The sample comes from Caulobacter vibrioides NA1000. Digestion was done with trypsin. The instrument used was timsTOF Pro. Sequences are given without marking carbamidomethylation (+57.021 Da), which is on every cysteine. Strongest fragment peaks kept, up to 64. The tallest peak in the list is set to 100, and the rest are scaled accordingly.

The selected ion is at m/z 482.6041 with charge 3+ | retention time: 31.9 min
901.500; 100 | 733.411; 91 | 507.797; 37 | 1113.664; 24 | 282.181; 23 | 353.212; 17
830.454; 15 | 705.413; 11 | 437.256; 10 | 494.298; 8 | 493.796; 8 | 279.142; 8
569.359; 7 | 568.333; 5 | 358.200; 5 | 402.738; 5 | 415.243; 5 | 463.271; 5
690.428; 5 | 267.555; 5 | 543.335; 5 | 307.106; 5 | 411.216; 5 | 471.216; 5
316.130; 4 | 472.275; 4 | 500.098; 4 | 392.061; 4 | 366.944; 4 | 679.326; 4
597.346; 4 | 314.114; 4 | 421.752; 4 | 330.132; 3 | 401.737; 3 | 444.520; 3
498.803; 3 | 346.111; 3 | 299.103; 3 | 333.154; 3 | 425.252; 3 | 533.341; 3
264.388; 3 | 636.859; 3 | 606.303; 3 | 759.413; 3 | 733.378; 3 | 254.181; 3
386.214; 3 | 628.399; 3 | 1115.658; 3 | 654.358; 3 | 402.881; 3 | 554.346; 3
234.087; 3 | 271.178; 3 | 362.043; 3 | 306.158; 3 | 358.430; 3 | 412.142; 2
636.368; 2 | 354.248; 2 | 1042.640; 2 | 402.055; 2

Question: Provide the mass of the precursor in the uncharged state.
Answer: M = (m/z − 1.00728) × 3 = 1444.790 Da.

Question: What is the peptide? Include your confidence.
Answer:
- ATGRPIHPAIVWQ (0.95)

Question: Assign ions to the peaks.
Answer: int PAI at 282.18 | int HPA at 306.16 | y2-NH3 at 316.13 | y2 at 333.15 | b7-H2O^2 at 358.20 | b4 at 386.21 | b10^2 at 507.80 | a7 at 705.41 | b7 at 733.41 | b8 at 830.45 | b9 at 901.50 | b11 at 1113.66

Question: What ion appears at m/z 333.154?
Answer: Peak at m/z 333.154, assigned y2: the last 2 residues (WQ), charge 1+.

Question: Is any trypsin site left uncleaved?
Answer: No site was missed.

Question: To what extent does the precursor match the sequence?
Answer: By calculation the m/z is 482.6052, which means an error of -2.4 ppm.